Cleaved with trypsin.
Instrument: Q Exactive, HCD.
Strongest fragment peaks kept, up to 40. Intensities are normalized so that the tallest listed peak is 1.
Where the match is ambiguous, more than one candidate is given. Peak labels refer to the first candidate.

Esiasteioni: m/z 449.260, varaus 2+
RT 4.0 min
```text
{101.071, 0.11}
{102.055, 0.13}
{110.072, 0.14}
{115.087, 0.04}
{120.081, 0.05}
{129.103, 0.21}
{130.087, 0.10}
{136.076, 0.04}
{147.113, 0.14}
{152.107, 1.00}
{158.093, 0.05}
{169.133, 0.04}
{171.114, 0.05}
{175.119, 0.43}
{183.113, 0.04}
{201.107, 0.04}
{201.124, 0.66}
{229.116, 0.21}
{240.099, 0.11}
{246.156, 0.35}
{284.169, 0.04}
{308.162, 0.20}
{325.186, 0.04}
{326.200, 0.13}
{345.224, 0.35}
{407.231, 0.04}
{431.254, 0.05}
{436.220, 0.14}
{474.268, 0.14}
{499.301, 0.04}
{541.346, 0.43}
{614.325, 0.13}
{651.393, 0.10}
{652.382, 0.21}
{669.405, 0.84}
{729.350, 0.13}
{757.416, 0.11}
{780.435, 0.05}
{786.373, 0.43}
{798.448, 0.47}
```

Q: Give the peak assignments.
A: imm(Q) 101.071 | imm(E) 102.055 | y1-NH3 158.093 | int(VA) 171.114 | y1 175.119 | a2 201.124 | b2 229.116 | y2 246.156 | int(QK[Crotonyl]) 325.186 | y3 345.224 | y4 541.346 | y5-NH3 652.382 | y5 669.405 | y6-H2O 780.435 | y6 798.448

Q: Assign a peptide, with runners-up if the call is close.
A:
* VEQK[Crotonyl]VAR (99%)

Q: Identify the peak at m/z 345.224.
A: The ion y3 accounts for m/z 345.224: the last 3 residues (VAR), charge 1+.

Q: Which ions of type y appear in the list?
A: y1, y2, y3, y4, y5 and y6.